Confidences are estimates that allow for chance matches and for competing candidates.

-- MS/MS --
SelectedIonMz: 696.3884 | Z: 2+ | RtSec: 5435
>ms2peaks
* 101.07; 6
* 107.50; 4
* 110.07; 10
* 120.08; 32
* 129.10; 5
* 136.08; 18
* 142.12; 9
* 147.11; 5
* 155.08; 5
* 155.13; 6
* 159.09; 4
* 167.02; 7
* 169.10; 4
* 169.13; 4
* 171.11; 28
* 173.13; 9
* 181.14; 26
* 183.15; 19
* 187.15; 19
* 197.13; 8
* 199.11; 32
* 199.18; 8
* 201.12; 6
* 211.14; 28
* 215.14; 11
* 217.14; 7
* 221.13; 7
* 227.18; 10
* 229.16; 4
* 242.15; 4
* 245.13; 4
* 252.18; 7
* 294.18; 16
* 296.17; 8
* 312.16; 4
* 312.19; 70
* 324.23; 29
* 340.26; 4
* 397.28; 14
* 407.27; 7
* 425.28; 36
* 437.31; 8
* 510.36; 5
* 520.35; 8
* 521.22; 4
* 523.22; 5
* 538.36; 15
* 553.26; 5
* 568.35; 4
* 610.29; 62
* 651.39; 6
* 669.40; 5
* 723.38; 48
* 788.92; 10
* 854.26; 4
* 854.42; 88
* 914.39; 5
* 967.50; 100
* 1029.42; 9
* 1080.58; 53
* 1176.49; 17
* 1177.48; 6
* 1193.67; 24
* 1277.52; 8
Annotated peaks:
y1	181.14
y2	296.17
y5	610.29
y6	723.38
y7	854.42
y8	967.50
y9	1080.58
y10	1193.67
b2	199.11
b3	312.19
b4	425.28
b5	538.36
b6	669.40
b3-H2O	294.18
b4-H2O	407.27
b5-H2O	520.35
b6-H2O	651.39
a2	171.11
a4	397.28
a5	510.36
internal-PL-CO	183.15
internal-LL-CO	199.18
internal-PL	211.14
internal-LM-CO	217.14
internal-LL	227.18
internal-LM	245.13
internal-PLL	324.23
internal-LLL	340.26
internal-PLLL	437.31
internal-PLLLM	568.35
Q immonium	101.07
Likeliest peptide: TPLLLMLGQEDR(+6) (confidence 99%)
Modified residues: a heavy SILAC label on R12
Precursor error: +2.6 ppm
Bonds covered: 8 of 11
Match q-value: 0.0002
Protein: Acylamino-acid-releasing enzyme (APEH, P13798)
Position in protein: 665-676
Protein's organism: Homo sapiens
Neutral mass: 1390.762 Da
Residues the ladder does not order: T1-P2, G8-E10

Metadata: Source organism: Homo sapiens. Sample details: strain: SNU-16; material: cells; health: stomach cancer; fraction: fraction 6. Digestion enzyme: trypsin. Data were collected with HCD fragmentation on Q Exactive.